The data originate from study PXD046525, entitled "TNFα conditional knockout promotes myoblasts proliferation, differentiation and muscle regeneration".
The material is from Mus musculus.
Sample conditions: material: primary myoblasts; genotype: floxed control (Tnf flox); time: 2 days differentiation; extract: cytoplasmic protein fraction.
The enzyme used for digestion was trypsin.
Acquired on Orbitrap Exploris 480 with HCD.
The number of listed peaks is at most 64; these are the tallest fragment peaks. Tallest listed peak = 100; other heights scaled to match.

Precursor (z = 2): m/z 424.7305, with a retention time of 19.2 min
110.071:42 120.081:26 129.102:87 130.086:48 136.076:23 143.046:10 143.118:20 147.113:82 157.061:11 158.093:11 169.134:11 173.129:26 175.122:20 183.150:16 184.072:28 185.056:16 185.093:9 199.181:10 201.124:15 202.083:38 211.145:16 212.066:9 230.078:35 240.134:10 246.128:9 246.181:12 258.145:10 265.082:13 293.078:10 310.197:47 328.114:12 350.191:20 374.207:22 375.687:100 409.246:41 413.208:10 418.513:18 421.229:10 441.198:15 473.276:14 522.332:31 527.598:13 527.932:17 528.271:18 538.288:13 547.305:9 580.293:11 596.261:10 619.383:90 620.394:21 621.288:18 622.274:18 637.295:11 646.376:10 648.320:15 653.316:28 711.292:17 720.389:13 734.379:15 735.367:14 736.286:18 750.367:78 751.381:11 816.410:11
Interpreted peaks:
y1 147.113
y2 246.181
y3 409.246
y4 522.332
y5 619.383
y5^2 310.197
b2 230.078
y1-H2O 129.102
y1-NH3 130.086
b2-H2O 212.066
a2 202.083
int. PIY 374.207
int. PIYV 473.276
imm Y 136.076
Top candidate: NDPIYVK, 99%
Modified residues: none
Chemical formula: C39H61N9O12
Mass error: +2.9 ppm
Share of listed intensity explained: 39%
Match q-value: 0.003
Observed mass: 847.446 Da
Cleavage: one end was not made by the enzyme